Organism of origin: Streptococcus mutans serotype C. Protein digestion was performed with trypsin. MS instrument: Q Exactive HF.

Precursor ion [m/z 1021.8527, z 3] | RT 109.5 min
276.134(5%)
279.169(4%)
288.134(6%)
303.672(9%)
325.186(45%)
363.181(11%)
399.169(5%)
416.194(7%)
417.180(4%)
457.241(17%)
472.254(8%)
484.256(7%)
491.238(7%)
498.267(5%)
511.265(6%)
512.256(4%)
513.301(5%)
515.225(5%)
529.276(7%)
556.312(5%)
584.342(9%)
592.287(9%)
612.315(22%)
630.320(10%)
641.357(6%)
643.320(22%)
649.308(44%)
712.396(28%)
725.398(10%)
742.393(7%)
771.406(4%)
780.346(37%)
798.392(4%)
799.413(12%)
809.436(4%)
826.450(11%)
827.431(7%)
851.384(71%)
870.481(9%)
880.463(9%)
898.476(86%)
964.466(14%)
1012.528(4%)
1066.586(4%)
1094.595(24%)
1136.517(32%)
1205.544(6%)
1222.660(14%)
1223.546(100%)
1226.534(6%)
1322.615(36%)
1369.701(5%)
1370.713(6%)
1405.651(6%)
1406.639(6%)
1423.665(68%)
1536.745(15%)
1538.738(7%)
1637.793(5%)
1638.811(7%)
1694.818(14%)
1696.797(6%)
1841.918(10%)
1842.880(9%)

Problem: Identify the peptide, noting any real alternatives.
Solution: VGVKEAGAWPVQFGTITVSDGIAMGTQGMR
Conf.: 0.99

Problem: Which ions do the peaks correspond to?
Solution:
276.134: int. QF
288.134: y5-NH3²⁺
325.186: int. PVQ
363.181: y3
472.254: int. PVQF
491.238: y4
498.267: b10²⁺
511.265: int. WPVQ
513.301: b5
529.276: int. PVQFG
584.342: b6
592.287: y5
630.320: int. PVQFGT
641.357: b7
649.308: y6
712.396: b8
780.346: y7
851.384: y8
870.481: a9
880.463: b9-H2O
898.476: b9
964.466: y9
1094.595: b11
1136.517: y11
1205.544: y12-H2O
1222.660: b12
1223.546: y12
1322.615: y13
1405.651: y14-H2O
1406.639: y14-NH3
1423.665: y14
1536.745: y15
1637.793: y16
1694.818: y17